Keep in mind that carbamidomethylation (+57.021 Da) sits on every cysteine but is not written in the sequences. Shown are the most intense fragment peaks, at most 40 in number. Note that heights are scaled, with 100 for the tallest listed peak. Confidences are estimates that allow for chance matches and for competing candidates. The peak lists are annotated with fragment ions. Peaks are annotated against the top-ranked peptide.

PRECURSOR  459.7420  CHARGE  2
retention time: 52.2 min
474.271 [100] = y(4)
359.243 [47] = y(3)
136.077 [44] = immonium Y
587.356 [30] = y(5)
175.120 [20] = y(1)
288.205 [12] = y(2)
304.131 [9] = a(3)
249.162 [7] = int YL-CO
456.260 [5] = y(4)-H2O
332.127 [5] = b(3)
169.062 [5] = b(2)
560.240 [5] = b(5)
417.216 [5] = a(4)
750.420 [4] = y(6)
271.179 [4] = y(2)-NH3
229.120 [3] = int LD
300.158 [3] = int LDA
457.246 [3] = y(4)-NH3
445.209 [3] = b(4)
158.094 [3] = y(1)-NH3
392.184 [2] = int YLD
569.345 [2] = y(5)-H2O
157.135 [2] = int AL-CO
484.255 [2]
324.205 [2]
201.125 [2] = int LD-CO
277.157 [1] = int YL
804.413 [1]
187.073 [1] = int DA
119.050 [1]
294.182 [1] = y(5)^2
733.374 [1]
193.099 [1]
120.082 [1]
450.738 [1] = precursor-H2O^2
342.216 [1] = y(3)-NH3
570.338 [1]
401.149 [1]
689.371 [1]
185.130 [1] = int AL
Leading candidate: (-17.03)-QGYLDALR
Confidence in the match: almost certain, 99%
Molecular formula: C41H63N11O13 | Protein match: Patatin-like phospholipase domain-containing protein 5 (PNPLA5, Q7Z6Z6) | Residues: 242-249 | Species: Homo sapiens

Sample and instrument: In terms of species, the sample is from Homo sapiens. Digestion was done with trypsin. For these spectra the fragmentation method was HCD.